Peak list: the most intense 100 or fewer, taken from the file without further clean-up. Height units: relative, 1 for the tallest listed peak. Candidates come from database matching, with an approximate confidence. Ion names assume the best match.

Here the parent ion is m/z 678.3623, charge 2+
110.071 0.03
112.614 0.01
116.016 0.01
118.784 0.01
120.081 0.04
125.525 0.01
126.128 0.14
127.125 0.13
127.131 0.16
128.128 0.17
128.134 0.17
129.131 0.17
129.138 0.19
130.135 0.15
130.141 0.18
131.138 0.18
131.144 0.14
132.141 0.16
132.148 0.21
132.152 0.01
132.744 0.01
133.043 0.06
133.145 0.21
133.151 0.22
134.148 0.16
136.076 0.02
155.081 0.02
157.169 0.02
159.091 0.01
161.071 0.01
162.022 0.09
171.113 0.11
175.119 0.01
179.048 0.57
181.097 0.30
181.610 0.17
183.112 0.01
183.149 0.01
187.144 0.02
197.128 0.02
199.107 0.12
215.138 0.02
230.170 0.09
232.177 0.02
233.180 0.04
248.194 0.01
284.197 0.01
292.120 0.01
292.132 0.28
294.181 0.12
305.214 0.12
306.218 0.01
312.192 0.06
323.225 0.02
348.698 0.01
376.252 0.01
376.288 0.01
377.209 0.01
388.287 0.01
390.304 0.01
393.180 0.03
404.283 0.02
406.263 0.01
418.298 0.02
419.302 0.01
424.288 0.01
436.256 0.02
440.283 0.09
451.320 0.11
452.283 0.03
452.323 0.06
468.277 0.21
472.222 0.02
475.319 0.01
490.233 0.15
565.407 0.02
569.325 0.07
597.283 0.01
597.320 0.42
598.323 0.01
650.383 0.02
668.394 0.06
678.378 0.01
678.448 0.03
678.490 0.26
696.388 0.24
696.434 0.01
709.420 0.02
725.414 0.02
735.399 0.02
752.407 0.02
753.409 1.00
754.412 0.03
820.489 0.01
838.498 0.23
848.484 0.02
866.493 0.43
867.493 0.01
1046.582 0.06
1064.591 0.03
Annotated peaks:
126.13: tag reporter
127.13: tag reporter
127.13: tag reporter
128.13: tag reporter
128.13: tag reporter
129.13: tag reporter
129.14: tag reporter
130.14: tag reporter
130.14: tag reporter
131.14: tag reporter
131.14: tag reporter
132.14: tag reporter
132.15: tag reporter
132.15: tag reporter
133.04: immonium C(cam)
133.15: tag reporter
133.15: tag reporter
134.15: tag reporter
136.08: immonium Y
171.11: int GL
179.05: y1
181.10: int PT-H2O
187.14: int TL-CO
197.13: int TL-H2O
199.11: int PT
215.14: int TL
292.13: y2
294.18: int LPT-H2O
305.21: intact tag
306.22: intact tag iso1
312.19: int LPT
393.18: y3
440.28: a1
468.28: b1
472.22: y4-H2O
490.23: y4
569.33: a2
597.32: b2
598.32: b2 iso1
668.39: a3
696.39: b3
725.41: a4
735.40: b4-H2O
753.41: b4
754.41: b4 iso1
838.50: a5
848.48: b5-H2O
866.49: b5
867.49: b5 iso1
1046.58: b7-H2O
1064.59: b7
Sequence: [TMTpro]-YEVGLPTLC[Carbamidomethyl], confident, 99%
Theoretical neutral mass: 1354.7127 Da
Explained intensity: 84%
Backbone bonds with an ion: 8 of 8
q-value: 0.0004
Source protein: PH-interacting protein (PHIP, Q8WWQ0)
Position in protein: 1011-1019
Cleavage: one end was not made by the enzyme

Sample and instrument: Biological source: Homo sapiens. Conditions of this sample: material: Merkel cell carcinoma cells. The protein sample was treated with trypsin for digestion. The instrument in this experiment was Orbitrap Eclipse; ions were fragmented by HCD.